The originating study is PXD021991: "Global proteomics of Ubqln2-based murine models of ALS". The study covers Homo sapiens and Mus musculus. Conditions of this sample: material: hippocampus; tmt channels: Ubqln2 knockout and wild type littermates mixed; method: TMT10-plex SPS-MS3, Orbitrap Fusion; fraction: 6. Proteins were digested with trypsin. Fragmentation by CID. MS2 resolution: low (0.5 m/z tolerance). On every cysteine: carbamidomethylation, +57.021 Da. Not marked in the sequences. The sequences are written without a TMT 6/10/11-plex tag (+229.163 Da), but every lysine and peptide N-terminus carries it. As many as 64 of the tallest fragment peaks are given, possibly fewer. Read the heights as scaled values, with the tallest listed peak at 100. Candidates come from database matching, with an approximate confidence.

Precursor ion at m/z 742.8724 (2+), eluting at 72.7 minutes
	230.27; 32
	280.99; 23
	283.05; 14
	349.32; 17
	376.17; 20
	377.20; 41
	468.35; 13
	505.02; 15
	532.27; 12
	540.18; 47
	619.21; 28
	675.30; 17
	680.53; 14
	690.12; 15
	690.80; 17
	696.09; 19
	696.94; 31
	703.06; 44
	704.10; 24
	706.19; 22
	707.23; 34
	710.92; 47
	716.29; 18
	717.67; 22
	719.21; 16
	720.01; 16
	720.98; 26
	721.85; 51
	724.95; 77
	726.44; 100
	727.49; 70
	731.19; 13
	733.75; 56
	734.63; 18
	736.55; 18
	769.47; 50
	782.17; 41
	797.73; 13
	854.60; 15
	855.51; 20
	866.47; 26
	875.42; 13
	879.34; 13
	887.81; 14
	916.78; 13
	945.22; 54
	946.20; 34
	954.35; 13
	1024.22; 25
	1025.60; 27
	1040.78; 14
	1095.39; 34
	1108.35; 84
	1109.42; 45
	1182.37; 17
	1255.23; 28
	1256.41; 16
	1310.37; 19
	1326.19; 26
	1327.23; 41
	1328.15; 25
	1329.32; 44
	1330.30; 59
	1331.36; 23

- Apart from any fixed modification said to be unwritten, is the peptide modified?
  No, none.

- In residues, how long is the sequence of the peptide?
  The peptide has 10 residues.

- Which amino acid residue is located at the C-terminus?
  Arginine (R)

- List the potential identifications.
  FYYYSAASQR
Probability correct: 0.99

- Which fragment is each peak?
  377.20 (b1), 532.27 (y5), 540.18 (b2), 619.21 (y6), 675.30 (a3), 733.75 (p-H2O²⁺), 782.17 (y7), 945.22 (y8), 946.20 (y8 M+1), 1024.22 (b6), 1095.39 (b7), 1108.35 (y9), 1109.42 (y9 M+1), 1182.37 (b8), 1310.37 (b9)

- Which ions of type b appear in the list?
  b1, b2, b6, b7, b8 and b9.

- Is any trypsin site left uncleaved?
  It has none.